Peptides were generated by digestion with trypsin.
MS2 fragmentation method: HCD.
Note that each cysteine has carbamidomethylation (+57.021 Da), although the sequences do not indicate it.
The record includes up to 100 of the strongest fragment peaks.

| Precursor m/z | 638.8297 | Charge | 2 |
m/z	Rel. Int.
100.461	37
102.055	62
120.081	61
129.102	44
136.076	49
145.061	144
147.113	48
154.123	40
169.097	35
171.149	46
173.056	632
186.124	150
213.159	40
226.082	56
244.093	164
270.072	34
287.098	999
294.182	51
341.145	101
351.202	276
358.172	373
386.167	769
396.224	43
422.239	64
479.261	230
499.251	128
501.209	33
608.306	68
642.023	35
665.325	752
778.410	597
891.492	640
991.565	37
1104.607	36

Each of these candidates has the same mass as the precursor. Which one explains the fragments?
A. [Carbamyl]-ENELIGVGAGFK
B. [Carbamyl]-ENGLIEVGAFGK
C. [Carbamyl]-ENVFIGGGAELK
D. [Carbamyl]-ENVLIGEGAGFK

[Carbamyl]-ENVLIGEGAGFK, choice D. Tally of matched b and y ions: 8 for A, 7 for B, 6 for C and 14 for D.

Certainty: fairly confident
Assigned peaks: y(1)+ 147.113, y(2)+ 294.182, y(3)+ 351.202, y(4)+ 422.239, y(5)+ 479.261, y(6)+ 608.306, y(7)+ 665.325, y(8)+ 778.410, y(9)+ 891.492, y(11)+ 1104.607, b(1)+ 173.056, b(2)+ 287.098, b(3)+ 386.167, b(4)+ 499.251, y(1)-H2O+ 129.102, b(2)-NH3+ 270.072, a(1)+ 145.061, a(3)+ 358.172, int. VL 213.159, int. GEG-H2O 226.082, int. GEG 244.093, E immonium 102.055, F immonium 120.081